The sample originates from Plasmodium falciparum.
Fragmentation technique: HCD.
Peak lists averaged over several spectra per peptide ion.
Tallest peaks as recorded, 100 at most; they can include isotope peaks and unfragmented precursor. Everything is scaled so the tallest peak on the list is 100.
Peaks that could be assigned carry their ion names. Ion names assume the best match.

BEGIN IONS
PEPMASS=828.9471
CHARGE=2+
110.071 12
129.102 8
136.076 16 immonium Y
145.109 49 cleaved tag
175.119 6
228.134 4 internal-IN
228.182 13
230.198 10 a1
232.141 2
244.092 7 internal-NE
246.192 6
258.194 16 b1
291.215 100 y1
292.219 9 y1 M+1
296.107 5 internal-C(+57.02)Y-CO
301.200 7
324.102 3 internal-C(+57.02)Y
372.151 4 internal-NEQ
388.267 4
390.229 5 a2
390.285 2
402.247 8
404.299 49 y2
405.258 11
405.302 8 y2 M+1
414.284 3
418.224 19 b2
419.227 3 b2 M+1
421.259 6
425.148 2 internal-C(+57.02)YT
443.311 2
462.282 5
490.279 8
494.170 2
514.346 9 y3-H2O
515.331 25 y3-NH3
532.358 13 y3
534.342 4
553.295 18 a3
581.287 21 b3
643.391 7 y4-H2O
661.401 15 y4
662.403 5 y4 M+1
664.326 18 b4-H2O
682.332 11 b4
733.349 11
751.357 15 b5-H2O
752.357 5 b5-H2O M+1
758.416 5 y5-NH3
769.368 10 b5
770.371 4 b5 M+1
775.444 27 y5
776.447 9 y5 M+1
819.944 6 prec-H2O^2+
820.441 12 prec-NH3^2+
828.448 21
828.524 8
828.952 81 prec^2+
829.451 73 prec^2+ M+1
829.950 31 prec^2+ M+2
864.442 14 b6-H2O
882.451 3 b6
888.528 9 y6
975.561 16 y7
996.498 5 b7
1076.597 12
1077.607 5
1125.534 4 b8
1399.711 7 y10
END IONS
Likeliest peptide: (+144.10)-IC(+57.02)YTSINEQIK(+144.10) (0.99)
Mods: an iTRAQ 4-plex tag on the N-terminus, carbamidomethylation on C2 and an iTRAQ 4-plex tag on K11 | Molecular formula: C67[13C]6H121N17[15N]2O22S | Theoretical neutral mass: 1655.8796 Da | Order not shown by the fragments: none